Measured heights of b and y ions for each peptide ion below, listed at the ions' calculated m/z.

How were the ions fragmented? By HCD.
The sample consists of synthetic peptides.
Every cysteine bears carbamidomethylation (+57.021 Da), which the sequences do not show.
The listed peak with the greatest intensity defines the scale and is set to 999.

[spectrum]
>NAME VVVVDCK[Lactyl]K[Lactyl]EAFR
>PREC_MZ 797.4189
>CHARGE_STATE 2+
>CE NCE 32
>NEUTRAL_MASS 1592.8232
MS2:
175.119: 269 <y1> | 199.144: 999 <b2> | 298.213: 392 <b3> | 322.187: 78 <y2> | 393.224: 97 <y3> | 397.281: 23 <b4> | 512.308: 20 <b5> | 522.267: 122 <y4> | 648.816: 5 <y9²⁺> | 722.383: 178 <y5>
747.885: 5 <y11²⁺> | 922.499: 108 <y6> | 1197.557: 3 <y8> | 1272.650: 4 <b10>

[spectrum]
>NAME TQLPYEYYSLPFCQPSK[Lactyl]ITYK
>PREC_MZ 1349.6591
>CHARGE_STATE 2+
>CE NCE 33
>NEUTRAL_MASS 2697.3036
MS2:
147.113: 220 <y1> | 230.114: 781 <b2> | 343.198: 153 <b3> | 411.224: 191 <y3> | 524.308: 213 <y4> | 811.456: 150 <y6> | 908.509: 999 <y7>

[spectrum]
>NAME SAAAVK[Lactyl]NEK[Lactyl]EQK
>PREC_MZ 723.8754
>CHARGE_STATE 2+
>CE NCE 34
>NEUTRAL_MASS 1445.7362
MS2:
147.113: 198 <y1> | 159.076: 535 <b2> | 230.114: 999 <b3> | 275.171: 120 <y2> | 301.151: 495 <b4> | 400.219: 93 <b5> | 404.214: 125 <y3> | 524.269: 86 <y7²⁺> | 573.804: 66 <y8²⁺> | 600.335: 18 <b6>
604.330: 205 <y4> | 609.322: 11 <y9²⁺> | 733.373: 156 <y5> | 847.416: 649 <y6> | 1047.532: 800 <y7> | 1146.600: 407 <y8> | 1217.637: 234 <y9> | 1288.674: 69 <y10> | 1300.638: 13 <b11>

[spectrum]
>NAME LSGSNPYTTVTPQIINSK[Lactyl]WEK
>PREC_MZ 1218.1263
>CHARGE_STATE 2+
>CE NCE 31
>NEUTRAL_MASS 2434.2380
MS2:
147.113: 9 <y1> | 201.123: 3 <b2> | 258.145: 5 <b3> | 276.155: 7 <y2> | 459.220: 18 <b5> | 462.235: 15 <y3> | 556.273: 5 <b6> | 662.351: 7 <y4> | 708.380: 3 <y11²⁺> | 719.336: 3 <b7>
749.383: 18 <y5> | 820.384: 11 <b8> | 863.426: 16 <y6> | 921.431: 6 <b9> | 976.510: 17 <y7> | 989.020: 3 <y16²⁺> | 1020.500: 14 <b10> | 1046.042: 1 <y17²⁺> | 1089.594: 2 <y8> | 1121.547: 14 <b11>
1217.652: 13 <y9> | 1218.600: 999 <b12> | 1314.705: 82 <y10> | 1415.753: 72 <y11> | 1514.821: 16 <y12> | 1615.869: 19 <y13> | 1716.917: 15 <y14> | 1773.902: 4 <b17> | 1977.033: 4 <y16>

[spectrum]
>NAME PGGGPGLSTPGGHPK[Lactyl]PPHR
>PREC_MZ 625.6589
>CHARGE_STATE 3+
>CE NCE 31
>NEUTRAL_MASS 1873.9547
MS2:
155.081: 718 <b2> | 175.119: 445 <y1> | 212.103: 436 <b3> | 269.124: 513 <b4> | 353.703: 33 <y5²⁺> | 366.177: 33 <b5> | 402.230: 629 <y6²⁺> | 409.231: 39 <y3> | 423.199: 267 <b6> | 470.759: 200 <y7²⁺>
506.283: 965 <y4> | 527.781: 128 <y9²⁺> | 536.283: 403 <b7> | 536.762: 58 <b13²⁺> | 576.307: 516 <y10²⁺> | 623.315: 169 <b8> | 626.831: 187 <y11²⁺> | 670.347: 270 <y12²⁺> | 685.347: 27 <b15²⁺> | 706.399: 90 <y5>
724.362: 42 <b9> | 726.889: 135 <y13²⁺> | 755.400: 146 <y14²⁺> | 803.452: 999 <y6> | 803.926: 460 <y15²⁺> | 832.437: 208 <y16²⁺> | 850.929: 130 <b18²⁺> | 860.948: 173 <y17²⁺> | 889.458: 421 <y18²⁺> | 935.458: 86 <b12>
940.511: 26 <y7> | 1054.554: 5 <y9> | 1072.517: 172 <b13> | 1151.607: 360 <y10> | 1339.687: 95 <y12> | 1369.686: 82 <b15>

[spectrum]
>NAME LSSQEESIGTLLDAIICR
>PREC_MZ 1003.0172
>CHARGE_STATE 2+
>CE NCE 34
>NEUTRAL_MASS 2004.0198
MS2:
175.119: 122 <y1> | 201.123: 96 <b2> | 335.150: 132 <y2> | 416.214: 36 <b4> | 448.234: 160 <y3> | 545.257: 43 <b5> | 561.318: 77 <y4> | 632.355: 435 <y5> | 666.371: 20 <y12²⁺> | 674.299: 32 <b6>
747.382: 187 <y6> | 761.331: 25 <b7> | 860.466: 186 <y7> | 874.415: 9 <b8> | 973.550: 167 <y8> | 1032.484: 10 <b10> | 1074.598: 163 <y9> | 1131.619: 999 <y10> | 1244.703: 227 <y11> | 1331.735: 315 <y12>
1460.778: 197 <y13> | 1589.820: 117 <y14>

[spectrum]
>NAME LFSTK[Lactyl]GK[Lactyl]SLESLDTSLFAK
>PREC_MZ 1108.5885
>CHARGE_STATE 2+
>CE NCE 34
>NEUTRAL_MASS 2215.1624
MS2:
147.113: 318 <y1> | 218.150: 530 <y2> | 261.160: 816 <b2> | 348.192: 401 <b3> | 365.218: 999 <y3> | 478.302: 351 <y4> | 565.334: 283 <y5> | 649.356: 146 <b5> | 666.382: 696 <y6> | 781.409: 427 <y7>
894.493: 170 <y8> | 981.525: 487 <y9> | 1110.568: 446 <y10> | 1223.652: 284 <y11> | 1310.684: 736 <y12> | 1510.800: 189 <y13> | 1550.795: 170 <b13> | 1567.821: 422 <y14>

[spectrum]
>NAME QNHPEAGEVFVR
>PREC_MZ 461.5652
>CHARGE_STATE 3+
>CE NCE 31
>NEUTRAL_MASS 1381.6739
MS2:
175.119: 999 <y1> | 190.587: 17 <b3²⁺> | 211.132: 63 <y3²⁺> | 239.114: 12 <b4²⁺> | 260.666: 32 <y4²⁺> | 274.187: 759 <y2> | 367.664: 31 <b7²⁺> | 380.168: 155 <b3> | 389.216: 14 <y7²⁺> | 421.256: 955 <y3>
453.738: 751 <y8²⁺> | 477.220: 10 <b4> | 502.264: 83 <y9²⁺> | 520.324: 489 <y4> | 570.793: 6 <y10²⁺> | 606.263: 107 <b5> | 627.815: 46 <y11²⁺> | 649.367: 131 <y5> | 706.388: 186 <y6> | 777.425: 195 <y7>
863.364: 140 <b8> | 906.468: 89 <y8> | 962.433: 7 <b9> | 1003.521: 208 <y9> | 1109.501: 4 <b10>

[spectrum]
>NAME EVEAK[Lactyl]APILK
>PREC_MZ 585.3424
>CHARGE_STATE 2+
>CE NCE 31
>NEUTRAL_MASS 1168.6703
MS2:
147.113: 275 <y1> | 229.118: 220 <b2> | 260.197: 315 <y2> | 358.161: 32 <b3> | 371.247: 30 <y6²⁺> | 373.281: 93 <y3> | 406.766: 42 <y7²⁺> | 470.334: 999 <y4> | 471.287: 19 <y8²⁺> | 520.821: 8 <y9²⁺>
541.371: 289 <y5> | 629.314: 6 <b5> | 700.351: 20 <b6> | 741.487: 168 <y6> | 812.524: 246 <y7> | 941.567: 248 <y8>

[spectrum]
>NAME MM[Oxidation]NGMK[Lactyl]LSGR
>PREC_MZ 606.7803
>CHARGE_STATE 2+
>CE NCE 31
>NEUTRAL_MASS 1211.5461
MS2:
175.119: 120 <y1> | 232.140: 149 <y2> | 279.083: 312 <b2> | 316.690: 10 <y5²⁺> | 319.172: 475 <y3> | 382.210: 26 <y6²⁺> | 391.156: 3 <b6²⁺> | 393.126: 49 <b3> | 410.721: 13 <y7²⁺> | 432.257: 412 <y4>
450.148: 112 <b4> | 467.742: 24 <y8²⁺> | 541.260: 85 <y9²⁺> | 581.188: 30 <b5> | 632.373: 368 <y5> | 763.413: 177 <y6> | 781.304: 9 <b6> | 820.435: 384 <y7> | 934.477: 999 <y8> | 981.420: 7 <b8>
1081.513: 48 <y9>

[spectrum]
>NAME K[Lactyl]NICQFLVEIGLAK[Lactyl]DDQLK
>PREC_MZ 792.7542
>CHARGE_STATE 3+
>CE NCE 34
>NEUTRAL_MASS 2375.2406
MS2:
147.113: 151 <y1> | 260.197: 116 <y2> | 315.166: 124 <b2> | 388.255: 125 <y3> | 409.716: 29 <y6²⁺> | 428.250: 187 <b3> | 445.235: 83 <y7²⁺> | 501.777: 22 <y8²⁺> | 503.282: 223 <y4> | 530.288: 32 <y9²⁺>
618.309: 378 <y5> | 818.425: 551 <y6> | 889.463: 755 <y7> | 1002.547: 284 <y8> | 1059.568: 999 <y9> | 1172.652: 245 <y10> | 1301.695: 137 <y11> | 1400.763: 75 <y12>

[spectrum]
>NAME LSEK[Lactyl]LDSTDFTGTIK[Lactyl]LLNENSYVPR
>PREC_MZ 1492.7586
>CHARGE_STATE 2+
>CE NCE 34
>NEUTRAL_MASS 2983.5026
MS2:
175.119: 273 <y1> | 201.123: 93 <b2> | 272.172: 999 <y2> | 330.166: 320 <b3> | 371.240: 225 <y3> | 530.282: 441 <b4> | 534.303: 102 <y4> | 621.336: 207 <y5> | 643.366: 52 <b5> | 735.378: 317 <y6>
758.393: 80 <b6> | 864.421: 193 <y7> | 978.464: 618 <y8> | 1061.500: 42 <b9> | 1091.548: 420 <y9> | 1204.632: 492 <y10> | 1404.748: 491 <y11> | 1517.832: 164 <y12> | 1618.880: 64 <y13> | 1675.901: 241 <y14>
1776.949: 137 <y15> | 1924.017: 58 <y16>

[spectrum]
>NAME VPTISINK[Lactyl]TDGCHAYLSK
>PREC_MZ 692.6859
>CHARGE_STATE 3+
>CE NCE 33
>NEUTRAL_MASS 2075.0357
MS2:
147.113: 640 <y1> | 197.128: 465 <b2> | 234.145: 804 <y2> | 298.176: 250 <b3> | 347.229: 334 <y3> | 510.292: 340 <y4> | 581.329: 219 <y5> | 676.319: 529 <y11²⁺> | 718.388: 216 <y6> | 725.419: 70 <b7>
789.883: 433 <y13²⁺> | 935.440: 102 <y8> | 1351.631: 999 <y11> | 1578.758: 187 <y13>